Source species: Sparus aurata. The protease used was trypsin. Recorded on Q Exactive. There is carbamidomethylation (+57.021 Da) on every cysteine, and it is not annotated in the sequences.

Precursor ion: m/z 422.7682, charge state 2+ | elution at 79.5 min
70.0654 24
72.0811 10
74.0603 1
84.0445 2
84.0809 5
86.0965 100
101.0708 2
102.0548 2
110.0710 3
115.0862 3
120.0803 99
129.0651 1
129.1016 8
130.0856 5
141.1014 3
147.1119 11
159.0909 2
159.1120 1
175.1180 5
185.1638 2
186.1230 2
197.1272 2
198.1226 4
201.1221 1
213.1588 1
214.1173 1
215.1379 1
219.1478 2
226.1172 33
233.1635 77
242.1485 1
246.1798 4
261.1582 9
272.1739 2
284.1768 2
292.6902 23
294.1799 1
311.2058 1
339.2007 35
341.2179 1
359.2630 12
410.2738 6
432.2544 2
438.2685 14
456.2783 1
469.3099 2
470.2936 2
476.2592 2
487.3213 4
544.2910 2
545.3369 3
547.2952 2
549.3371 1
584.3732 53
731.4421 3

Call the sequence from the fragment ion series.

The precursor at m/z 422.7682, charge 2+, has a neutral mass of 843.522 Da.

The y series goes from the C-terminus, and its starting value is water plus a proton (19.018):
y1 147.1119: +128.0941 = K
y2 246.1798: +99.0679 = V
y3 359.2630: +113.0832 = L/I
y4 487.3213: +128.0583 = Q
y5 584.3732: +97.0519 = P
y6 731.4421: +147.0689 = F
The whole peptide (MH+) lies 113.09 above the last y ion, matching L/I

LFPQLVK matches; calculated mass 843.522 Da. The mass differences alone cannot distinguish L from I.

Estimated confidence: very strong
What each peak is: 70.0654 [imm. P] | 72.0811 [imm. V] | 84.0445 [imm. Q-NH3] | 84.0809 [imm. K-NH3] | 86.0965 [imm. L/I] | 101.0708 [imm. Q] | 120.0803 [imm. F] | 129.1016 [y1-H2O] | 130.0856 [y1-NH3] | 147.1119 [y1] | 185.1638 [int(LV-CO)] | 198.1226 [int(PQ-CO)] | 213.1588 [int(LV)] | 226.1172 [int(PQ)] | 233.1635 [a2] | 242.1485 [int(QL)] | 246.1798 [y2] | 261.1582 [b2] | 284.1768 [y5-NH3^2] | 292.6902 [y5^2] | 339.2007 [int(PQL)] | 341.2179 [int(QLV)] | 359.2630 [y3] | 438.2685 [int(PQLV)] | 469.3099 [y4-H2O] | 470.2936 [y4-NH3] | 487.3213 [y4] | 584.3732 [y5] | 731.4421 [y6]